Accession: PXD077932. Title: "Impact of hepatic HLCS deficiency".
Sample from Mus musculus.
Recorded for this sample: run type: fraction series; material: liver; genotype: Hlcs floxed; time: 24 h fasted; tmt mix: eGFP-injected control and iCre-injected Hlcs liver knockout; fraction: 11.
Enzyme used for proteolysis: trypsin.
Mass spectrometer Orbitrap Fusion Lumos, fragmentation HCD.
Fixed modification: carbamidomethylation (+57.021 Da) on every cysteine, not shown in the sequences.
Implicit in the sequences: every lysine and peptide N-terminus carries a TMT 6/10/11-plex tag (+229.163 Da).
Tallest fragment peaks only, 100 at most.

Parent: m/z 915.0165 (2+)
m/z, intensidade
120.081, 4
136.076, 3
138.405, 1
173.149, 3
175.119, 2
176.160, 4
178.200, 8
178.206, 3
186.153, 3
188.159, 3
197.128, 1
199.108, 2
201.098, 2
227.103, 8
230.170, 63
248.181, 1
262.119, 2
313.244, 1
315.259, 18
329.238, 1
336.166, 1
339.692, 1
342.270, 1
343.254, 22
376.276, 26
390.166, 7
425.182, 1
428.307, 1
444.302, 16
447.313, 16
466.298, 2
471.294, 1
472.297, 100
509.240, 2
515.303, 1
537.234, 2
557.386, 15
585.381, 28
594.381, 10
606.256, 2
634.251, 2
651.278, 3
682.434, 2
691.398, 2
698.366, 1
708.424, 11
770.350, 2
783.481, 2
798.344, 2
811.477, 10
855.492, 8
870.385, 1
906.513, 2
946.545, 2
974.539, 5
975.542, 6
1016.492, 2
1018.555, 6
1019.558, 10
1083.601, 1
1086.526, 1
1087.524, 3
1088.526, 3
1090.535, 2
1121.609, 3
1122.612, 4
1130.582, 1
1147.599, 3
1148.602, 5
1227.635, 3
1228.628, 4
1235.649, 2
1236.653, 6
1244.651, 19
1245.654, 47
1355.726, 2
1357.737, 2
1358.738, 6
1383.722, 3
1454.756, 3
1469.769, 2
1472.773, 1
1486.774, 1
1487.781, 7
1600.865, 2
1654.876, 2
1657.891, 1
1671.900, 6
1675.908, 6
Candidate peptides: {"IEIPEYFNFAK": "firm"}
Modifications: only the fixed ones
Theoretical neutral mass: 1828.0177 Da
Mass error: +0.4 ppm
Share of listed intensity explained: 70%
Bond coverage: 10 of 10
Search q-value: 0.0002
Organism: Mus musculus
Matched peaks: b2 472.297, tag ion 230.170, b3 585.381, y1 376.276, b1 343.254, y8 1244.651, a1 315.259, y2 447.313, a2 444.302, a3 557.386, y4 708.424, b5 811.477, y3 594.381, y5 855.492, internal PE 227.103, internal PEY 390.166, y6 1018.555, b6 974.539, imm(F) 120.081, y8-NH3 13C 1228.628, imm(Y) 136.076, y8-NH3 1227.635, y7 1147.599, internal PEYFN 651.278, b7 1121.609, a6 946.545, internal PEYFNF 798.344, a5 783.481, internal PE-CO 199.108, internal PEYF 537.234, internal FN 262.119, b8 1235.649, b4 682.434, y4-NH3 691.398, y9 1357.737, y10 1486.774, internal YFN 425.182, y7-NH3 1130.582